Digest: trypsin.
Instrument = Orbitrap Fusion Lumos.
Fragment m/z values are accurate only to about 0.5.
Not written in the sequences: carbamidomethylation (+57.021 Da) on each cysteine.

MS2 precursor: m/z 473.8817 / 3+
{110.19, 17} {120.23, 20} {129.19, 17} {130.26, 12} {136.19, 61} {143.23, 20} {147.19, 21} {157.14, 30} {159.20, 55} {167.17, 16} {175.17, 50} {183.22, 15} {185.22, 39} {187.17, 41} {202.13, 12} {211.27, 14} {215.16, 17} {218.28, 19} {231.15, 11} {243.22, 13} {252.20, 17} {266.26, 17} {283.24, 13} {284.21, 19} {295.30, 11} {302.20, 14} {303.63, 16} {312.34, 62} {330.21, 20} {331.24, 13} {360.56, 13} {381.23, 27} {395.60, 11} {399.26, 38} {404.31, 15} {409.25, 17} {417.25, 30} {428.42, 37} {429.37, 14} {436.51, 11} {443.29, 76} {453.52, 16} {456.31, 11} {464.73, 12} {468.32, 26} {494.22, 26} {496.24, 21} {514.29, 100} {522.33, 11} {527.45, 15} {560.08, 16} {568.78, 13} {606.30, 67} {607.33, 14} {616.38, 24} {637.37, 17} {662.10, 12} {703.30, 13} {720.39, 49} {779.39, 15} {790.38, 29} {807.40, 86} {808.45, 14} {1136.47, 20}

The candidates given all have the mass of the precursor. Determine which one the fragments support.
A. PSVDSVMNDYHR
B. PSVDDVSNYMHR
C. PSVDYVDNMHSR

B
Series b and y, matched ions: 9 for A, 17 for B and 8 for C.

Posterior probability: 0.99
Annotation: immonium H at 110.19, immonium Y at 136.19, a(2) or y(1)-H2O at 157.14, b(2)-H2O at 167.17, y(1) at 175.17, b(2) at 185.22, b(3)-H2O at 266.26, b(3) at 284.21, y(2) at 312.34, b(4)-H2O at 381.23, b(4) at 399.26, y(6)++ at 404.31, y(3) at 443.29, b(5)-H2O at 496.24, b(5) at 514.29, y(9)++ at 568.78, y(4) at 606.30, y(4) isotope at 607.33, y(11)++ at 662.10, y(5) at 720.39, y(6)-NH3 at 790.38, y(6) at 807.40, y(6) isotope at 808.45, y(9) at 1136.47